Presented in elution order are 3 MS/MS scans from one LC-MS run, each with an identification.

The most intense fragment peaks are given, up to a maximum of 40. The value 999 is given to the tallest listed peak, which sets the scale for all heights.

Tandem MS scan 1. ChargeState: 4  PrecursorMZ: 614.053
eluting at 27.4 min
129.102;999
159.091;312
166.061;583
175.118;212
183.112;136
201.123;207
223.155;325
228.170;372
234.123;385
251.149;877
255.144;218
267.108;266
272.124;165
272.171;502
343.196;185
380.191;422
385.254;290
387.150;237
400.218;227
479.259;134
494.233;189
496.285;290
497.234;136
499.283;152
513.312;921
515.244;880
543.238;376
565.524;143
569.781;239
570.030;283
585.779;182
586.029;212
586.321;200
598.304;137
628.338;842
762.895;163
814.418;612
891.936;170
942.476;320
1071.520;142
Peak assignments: y4 513.312 | b2 251.149 | y5 628.338 | y6 814.418 | y2 272.171 | b3 380.191 | a2 223.155 | y7 942.476 | W immonium 159.091 | y3 385.254 | y4-NH3 496.285 | internal HE 267.108 | internal QEE 387.150 | y2-NH3 255.144 | y1 175.118 | y18^4 M+1 586.029 | internal HEVQ 494.233 | y18^4 585.779 | y8 1071.520 | b4 479.259
Suggested sequence: IHEVQEEM[Oxidation]KNKEQWDQLPR [0.99]
Monoisotopic mass: 2452.1805 Da

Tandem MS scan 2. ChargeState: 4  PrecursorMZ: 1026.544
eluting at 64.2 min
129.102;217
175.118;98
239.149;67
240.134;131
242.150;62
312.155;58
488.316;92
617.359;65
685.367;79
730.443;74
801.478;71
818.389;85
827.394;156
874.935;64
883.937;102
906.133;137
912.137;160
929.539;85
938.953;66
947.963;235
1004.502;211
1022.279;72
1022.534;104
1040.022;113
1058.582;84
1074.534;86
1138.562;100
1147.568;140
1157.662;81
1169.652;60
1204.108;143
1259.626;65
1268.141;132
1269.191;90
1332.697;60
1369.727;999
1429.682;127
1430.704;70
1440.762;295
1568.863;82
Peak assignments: y12 1369.727 | y13 1440.762 | b17^2 947.963 | b18^2 1004.502 | b25^3 912.137 | b15^2 827.394 | b22^2 1204.108 | b21^2 1147.568 | b23^2 1268.141 | b13 1429.682 | b19^2 1040.022 | parent-NH3^4 M+1 1022.534 | b16^2 883.937 | b21-H2O^2 1138.562 | y1 175.118 | y4 488.316 | y23^2 1269.191 | b20-H2O^2 1074.534 | b15-H2O^2 818.389 | y8 929.539 | y9 1058.582 | y14 1568.863 | y12^2 685.367 | y6 730.443 | parent-NH3^4 1022.279 | y7 801.478 | b17-H2O^2 938.953 | b23-NH3^2 1259.626 | y5 617.359 | b16-H2O^2 874.935 | internal QL 242.150 | internal PDV 312.155
Suggested sequence: EAETLREQLSSANHSLQLASQIQKAPDVEQAIEVLTR [0.99]
Monoisotopic mass: 4102.1295 Da

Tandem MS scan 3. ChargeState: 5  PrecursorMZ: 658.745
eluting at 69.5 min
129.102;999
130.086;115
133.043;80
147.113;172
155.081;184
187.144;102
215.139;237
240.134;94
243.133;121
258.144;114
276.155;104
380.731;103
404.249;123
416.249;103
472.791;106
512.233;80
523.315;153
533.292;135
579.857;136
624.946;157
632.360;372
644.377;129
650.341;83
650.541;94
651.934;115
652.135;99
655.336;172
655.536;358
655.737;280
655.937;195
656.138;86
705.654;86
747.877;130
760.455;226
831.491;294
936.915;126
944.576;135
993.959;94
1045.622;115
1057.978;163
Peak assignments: y1-H2O 129.102 | y5 632.360 | parent-NH3^5 M+1 655.536 | y7 831.491 | parent-NH3^5 M+2 655.737 | internal LT 215.139 | y6 760.455 | parent-NH3^5 M+3 655.937 | y1 147.113 | parent-NH3^5 655.336 | b17-NH3^2 1057.978 | y9^2 523.315 | y10^2 579.857 | y8 944.576 | y4 533.292 | y11^2 644.377 | b15-NH3^2 936.915 | y3 404.249 | internal LE 243.133 | y1-NH3 130.086 | y9 1045.622 | y2-H2O 258.144 | y8^2 472.791 | y2 276.155 | y6^2 380.731 | y7^2 416.249 | internal LT-CO 187.144 | b4-NH3 512.233 | C(cam) immonium 133.043
Suggested sequence: [Carbamyl]-KLEDEC[Carbamidomethyl]SELKRDIDDLELTLAKVEKEK [0.90]
Monoisotopic mass: 3288.6759 Da

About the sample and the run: Organism: Homo sapiens. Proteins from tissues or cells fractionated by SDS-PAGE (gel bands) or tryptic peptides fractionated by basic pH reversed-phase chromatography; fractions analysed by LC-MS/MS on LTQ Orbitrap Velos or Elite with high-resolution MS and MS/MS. The sample: clinical group: histologically normal; time: fetal; material: heart; extract: basic reversed-phase peptide fractionation; method: basic reversed-phase fractionation, LTQ Orbitrap Elite; fraction: 26. Proteins were proteolysed with trypsin. Acquired with HCD fragmentation.